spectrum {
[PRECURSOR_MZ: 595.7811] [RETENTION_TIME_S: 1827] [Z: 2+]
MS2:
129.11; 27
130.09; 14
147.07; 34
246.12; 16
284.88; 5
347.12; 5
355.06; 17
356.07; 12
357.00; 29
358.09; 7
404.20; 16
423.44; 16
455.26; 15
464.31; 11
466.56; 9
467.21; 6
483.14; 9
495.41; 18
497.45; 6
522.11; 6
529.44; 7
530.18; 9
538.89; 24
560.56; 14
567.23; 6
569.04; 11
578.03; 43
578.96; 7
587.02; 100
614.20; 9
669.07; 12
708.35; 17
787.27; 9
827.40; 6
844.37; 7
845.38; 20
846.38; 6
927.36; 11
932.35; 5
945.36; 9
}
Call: GGSGSHNW[+3.9949]GTVK
Probability correct: 90%
Calculated mass: 1189.5476 Da
Error: +0.0 ppm
Matched intensity: 60%
Backbone bonds with an ion: 10 of 11
Neutral mass: 1189.548 Da
Order not fixed by the main ion series: N7-W8
Annotated peaks: y1-H2O (129.11), y1 (147.07), y2 (246.12), y3 (347.12), y4 (404.20), y7^2 (423.44), y8^2 (467.21), b6 (483.14), y9^2 (495.41), y10^2 (538.89), y11^2 (567.23), p-H2O^2 (587.02), y6 (708.35), b8 (787.27), y7-H2O (827.40), b9 (844.37), y7 (845.38), y7 isotope (846.38), b10-H2O (927.36), y8 (932.35), b10 (945.36)

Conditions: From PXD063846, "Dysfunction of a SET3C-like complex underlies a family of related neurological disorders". The origin of the sample is Mus musculus. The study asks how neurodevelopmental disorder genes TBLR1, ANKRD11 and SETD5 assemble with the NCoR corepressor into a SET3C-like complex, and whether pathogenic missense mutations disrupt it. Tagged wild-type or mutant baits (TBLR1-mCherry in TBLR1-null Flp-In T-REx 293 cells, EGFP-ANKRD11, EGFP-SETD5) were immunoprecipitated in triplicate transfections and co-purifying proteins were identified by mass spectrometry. Protease used: trypsin. Peptides were fragmented with HCD. MS2 resolution: low (0.5 m/z tolerance).